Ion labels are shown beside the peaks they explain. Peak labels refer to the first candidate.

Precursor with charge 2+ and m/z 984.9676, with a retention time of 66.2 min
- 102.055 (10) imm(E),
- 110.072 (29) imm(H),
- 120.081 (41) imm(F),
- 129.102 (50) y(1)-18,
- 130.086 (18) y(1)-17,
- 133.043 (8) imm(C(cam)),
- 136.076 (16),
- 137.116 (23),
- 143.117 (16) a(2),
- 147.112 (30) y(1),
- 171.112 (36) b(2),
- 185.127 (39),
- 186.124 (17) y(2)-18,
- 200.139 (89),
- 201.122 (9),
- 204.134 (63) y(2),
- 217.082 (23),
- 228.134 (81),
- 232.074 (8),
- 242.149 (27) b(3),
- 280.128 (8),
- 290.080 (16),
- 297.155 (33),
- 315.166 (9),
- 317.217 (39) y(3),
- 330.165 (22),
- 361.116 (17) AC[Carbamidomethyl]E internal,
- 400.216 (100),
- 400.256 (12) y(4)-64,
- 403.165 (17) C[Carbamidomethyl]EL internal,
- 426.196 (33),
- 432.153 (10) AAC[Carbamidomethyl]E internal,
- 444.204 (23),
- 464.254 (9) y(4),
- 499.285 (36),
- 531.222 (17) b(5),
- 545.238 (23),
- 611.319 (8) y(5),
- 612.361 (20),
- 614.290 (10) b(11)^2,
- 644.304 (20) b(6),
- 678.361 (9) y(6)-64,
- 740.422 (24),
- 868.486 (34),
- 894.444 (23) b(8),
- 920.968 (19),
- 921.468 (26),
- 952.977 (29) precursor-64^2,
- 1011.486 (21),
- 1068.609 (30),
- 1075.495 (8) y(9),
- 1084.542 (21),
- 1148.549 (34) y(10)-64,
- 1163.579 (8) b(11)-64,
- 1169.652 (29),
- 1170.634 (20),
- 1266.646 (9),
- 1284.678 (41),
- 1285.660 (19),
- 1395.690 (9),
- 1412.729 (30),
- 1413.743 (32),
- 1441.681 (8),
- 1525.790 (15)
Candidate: VAAC[Carbamidomethyl]ELLHSM[Oxidation]VMFM[Oxidation]LGK [75%]; or VAAC[Carbamidomethyl]ELLHSMVM[Oxidation]FM[Oxidation]LGK [15%]
The peaks do not settle the modification site.
Source protein: DNA-dependent protein kinase catalytic subunit (PRKDC, P78527) | Location: 928-944 | Observed mass: 1967.921 Da

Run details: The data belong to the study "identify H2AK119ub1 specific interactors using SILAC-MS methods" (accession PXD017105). Derived from Homo sapiens. Enzyme used for proteolysis: trypsin. Fragment spectra were generated by HCD and measured on Q Exactive.